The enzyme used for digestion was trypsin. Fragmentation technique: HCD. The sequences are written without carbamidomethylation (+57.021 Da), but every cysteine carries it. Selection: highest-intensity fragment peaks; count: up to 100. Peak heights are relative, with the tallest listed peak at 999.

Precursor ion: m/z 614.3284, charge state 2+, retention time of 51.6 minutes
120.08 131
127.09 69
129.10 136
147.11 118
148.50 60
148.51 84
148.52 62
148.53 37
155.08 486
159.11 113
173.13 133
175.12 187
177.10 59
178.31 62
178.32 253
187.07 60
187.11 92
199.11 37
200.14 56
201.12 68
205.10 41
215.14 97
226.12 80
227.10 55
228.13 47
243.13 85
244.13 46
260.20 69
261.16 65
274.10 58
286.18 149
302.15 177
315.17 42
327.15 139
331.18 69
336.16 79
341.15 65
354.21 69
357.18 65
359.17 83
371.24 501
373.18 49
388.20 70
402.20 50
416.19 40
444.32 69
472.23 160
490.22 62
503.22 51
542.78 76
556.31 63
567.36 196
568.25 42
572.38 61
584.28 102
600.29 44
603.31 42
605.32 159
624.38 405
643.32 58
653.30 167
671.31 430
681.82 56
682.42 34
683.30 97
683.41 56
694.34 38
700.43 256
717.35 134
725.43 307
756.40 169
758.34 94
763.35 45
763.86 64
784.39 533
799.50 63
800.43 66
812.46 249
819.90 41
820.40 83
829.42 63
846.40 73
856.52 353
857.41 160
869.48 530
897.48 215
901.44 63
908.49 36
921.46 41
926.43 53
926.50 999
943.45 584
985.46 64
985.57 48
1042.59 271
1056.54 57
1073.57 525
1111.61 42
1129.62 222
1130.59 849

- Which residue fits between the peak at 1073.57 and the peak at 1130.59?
  The spacing comes out at 57.02. That corresponds to glycine (G), residue mass 57.02.

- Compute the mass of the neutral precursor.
  That works out to 1226.642 Da: (m/z − 1.00728) × 2.

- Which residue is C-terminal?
  Arginine [R].

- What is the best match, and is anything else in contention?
  PGFGGSTGPVPVR - 99%

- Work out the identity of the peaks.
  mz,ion
175.12,y1
371.24,y3
567.36,y5
624.38,y6
725.43,y7
812.46,y8
869.48,y9
926.50,y10
1073.57,y11
1130.59,y12
155.08,b2
302.15,b3
359.17,b4
416.19,b5
503.22,b6
758.34,b9
857.41,b10
354.21,y3-NH3
908.49,y10-H2O
1056.54,y11-NH3
127.09,a2
331.18,a4
388.20,a5
829.42,a10
605.32,prec-H2O²⁺
177.10,GF-CO internal
205.10,GF internal
120.08,F immonium